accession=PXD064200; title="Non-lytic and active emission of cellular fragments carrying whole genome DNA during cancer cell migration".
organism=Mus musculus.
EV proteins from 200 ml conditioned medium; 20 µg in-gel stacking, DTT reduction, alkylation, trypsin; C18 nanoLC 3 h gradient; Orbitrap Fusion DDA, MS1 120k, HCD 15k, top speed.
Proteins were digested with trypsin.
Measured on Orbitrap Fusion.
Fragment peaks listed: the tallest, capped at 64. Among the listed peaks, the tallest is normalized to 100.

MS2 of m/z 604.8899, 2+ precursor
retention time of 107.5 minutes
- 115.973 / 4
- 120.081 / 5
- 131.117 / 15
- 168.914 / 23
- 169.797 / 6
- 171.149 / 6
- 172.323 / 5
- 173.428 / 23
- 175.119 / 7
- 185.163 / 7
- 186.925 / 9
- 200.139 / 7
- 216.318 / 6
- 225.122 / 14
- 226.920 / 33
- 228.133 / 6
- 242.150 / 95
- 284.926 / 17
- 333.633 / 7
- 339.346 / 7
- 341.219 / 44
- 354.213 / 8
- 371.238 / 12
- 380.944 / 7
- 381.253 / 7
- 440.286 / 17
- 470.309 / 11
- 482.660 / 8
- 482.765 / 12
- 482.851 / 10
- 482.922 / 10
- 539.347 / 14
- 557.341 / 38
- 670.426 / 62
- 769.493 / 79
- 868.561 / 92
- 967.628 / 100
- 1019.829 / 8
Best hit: IQVVVLSVPVR
Reliability: secure
Theoretical neutral mass: 1207.7652 Da | Error: +0.0 ppm | Protein: Basement membrane-specific heparan sulfate proteoglycan core protein (Hspg2, B1B0C7) | Position in protein: 2037-2047 | Measured neutral mass: 1207.765 Da
Fragment annotation: 175.119 y1 | 200.139 int(QV-CO) | 225.122 b2-NH3 | 228.133 int(QV) | 242.150 b2 | 341.219 b3 | 354.213 y3-NH3 | 371.238 y3 | 440.286 b4 | 470.309 y4 | 557.341 y5 | 670.426 y6 | 769.493 y7 | 868.561 y8 | 967.628 y9